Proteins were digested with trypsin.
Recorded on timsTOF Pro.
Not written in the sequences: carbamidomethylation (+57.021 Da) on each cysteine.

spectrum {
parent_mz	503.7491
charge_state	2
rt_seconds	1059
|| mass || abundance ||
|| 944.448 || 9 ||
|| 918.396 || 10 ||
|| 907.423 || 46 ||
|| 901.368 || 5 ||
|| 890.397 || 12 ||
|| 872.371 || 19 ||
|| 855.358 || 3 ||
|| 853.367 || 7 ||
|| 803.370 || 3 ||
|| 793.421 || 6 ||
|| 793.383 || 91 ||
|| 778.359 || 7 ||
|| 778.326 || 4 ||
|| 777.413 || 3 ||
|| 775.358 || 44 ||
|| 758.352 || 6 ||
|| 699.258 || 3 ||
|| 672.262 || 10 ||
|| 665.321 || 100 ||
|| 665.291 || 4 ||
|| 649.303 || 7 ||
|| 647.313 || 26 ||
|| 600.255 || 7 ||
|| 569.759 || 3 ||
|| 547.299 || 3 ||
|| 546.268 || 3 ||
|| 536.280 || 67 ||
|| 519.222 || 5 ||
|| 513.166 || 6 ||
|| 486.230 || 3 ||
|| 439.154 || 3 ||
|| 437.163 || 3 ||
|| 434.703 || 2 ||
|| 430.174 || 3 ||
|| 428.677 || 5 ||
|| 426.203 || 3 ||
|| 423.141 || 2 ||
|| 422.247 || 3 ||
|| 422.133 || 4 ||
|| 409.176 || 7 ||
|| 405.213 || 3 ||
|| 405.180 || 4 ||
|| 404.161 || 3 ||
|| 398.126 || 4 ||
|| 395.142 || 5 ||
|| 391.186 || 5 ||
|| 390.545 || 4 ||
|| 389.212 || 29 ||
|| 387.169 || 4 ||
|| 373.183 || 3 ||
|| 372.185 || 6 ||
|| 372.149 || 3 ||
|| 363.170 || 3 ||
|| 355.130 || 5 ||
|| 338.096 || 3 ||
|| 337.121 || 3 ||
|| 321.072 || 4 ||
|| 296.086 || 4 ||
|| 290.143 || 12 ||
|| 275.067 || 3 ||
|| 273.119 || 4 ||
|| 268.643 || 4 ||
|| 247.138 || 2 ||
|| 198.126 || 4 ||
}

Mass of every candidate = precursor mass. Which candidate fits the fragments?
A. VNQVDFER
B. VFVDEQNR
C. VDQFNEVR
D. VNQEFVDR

Final answer: D, VNQEFVDR.

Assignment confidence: firm, 99%
Ion assignments: {"y2": 290.143, "y3": 389.212, "y4": 536.280, "y4++": 268.643, "y5": 665.321, "y6": 793.383, "y7": 907.423, "y2-NH3": 273.119, "y3-NH3": 372.185, "y5-H2O": 647.313, "y7-NH3": 890.397, "int(NQE)": 372.149}